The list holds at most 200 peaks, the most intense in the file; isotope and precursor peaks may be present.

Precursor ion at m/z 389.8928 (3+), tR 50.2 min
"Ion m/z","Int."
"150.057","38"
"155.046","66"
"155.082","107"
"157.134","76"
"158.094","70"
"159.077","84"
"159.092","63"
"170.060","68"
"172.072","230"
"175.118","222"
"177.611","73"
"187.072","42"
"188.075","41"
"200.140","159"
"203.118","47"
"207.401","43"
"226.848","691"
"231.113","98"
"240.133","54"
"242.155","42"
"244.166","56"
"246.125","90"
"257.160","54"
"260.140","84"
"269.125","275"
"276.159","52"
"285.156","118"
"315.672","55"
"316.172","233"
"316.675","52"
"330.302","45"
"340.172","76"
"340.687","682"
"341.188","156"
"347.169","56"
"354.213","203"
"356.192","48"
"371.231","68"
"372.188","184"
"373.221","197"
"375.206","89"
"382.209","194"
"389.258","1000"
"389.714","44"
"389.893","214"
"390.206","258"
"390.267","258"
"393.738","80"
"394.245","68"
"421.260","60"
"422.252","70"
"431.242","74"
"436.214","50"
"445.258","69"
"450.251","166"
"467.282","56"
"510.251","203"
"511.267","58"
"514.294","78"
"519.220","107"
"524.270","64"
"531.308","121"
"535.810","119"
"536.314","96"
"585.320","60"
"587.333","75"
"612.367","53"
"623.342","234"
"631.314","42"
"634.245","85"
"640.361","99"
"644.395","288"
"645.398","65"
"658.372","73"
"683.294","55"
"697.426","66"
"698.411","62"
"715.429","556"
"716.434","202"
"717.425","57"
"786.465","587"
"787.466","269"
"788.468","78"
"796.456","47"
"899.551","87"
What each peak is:
ion	m/z
b2	155.08
b3	269.13
GNI internal	285.16
a4	354.21
GNIA internal	356.19
y3	375.21
b4	382.21
parent(3+)	389.89
y7(2+)	393.74
y4	531.31
y10(2+)	535.81
y10(2+) isotope	536.31
y5	644.40
y5 isotope	645.40
y6	715.43
y6 isotope	716.43
y7	786.47
y7 isotope	787.47
y7 2nd isotope	788.47
y8	899.55
Likeliest peptide: PGNIAAIRPMK, very high, 99%
Mods: none
Molecular formula: C51H90N16O13S
Monoisotopic mass: 1166.6594 Da
Bond coverage: 8 of 10
Precursor neutral mass: 1166.657 Da

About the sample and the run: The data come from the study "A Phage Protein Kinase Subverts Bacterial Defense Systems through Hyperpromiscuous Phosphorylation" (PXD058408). The material is from Escherichia coli. Cells were lysed in guanidinium buffer, proteins precipitated on filter plates and digested with trypsin, and phosphopeptides enriched with Fe-NTA beads. Enzyme used for proteolysis: trypsin. Acquired with HCD fragmentation.